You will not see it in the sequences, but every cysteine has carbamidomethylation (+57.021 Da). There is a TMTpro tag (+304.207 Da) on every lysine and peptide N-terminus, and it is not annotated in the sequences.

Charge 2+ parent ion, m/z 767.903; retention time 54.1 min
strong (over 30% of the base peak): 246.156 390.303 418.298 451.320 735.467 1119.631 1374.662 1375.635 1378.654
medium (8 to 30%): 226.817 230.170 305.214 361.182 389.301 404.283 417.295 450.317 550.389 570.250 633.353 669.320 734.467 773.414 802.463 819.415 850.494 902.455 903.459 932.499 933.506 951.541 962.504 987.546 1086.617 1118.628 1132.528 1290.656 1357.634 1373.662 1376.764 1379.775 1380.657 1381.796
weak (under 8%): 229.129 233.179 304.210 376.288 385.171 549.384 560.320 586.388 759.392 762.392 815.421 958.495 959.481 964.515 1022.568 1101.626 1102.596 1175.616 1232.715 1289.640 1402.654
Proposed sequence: VNDEGIIEDAR (99%)
Modified residues: only the fixed ones
Elemental formula: C58[13C]7H108N16[15N]2O24
Calculated mass: 1533.7959 Da
Cleavages seen: 7 of 10
Order taken from the database: N2-D3, I7-E8, A10-R11
Peak assignments:
m/z 246.156: y2
m/z 305.214: cleaved tag
m/z 902.455: y8
m/z 404.283: b1
m/z 633.353: b3
m/z 773.414: y7
m/z 819.415: b5
m/z 932.499: b6
m/z 361.182: y3
m/z 1289.640: b9
m/z 762.392: b4
m/z 376.288: a1
m/z 759.392: precursor-NH3^2
m/z 229.129: y2-NH3

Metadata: The digestion used trypsin. Instrument | Orbitrap Fusion Lumos.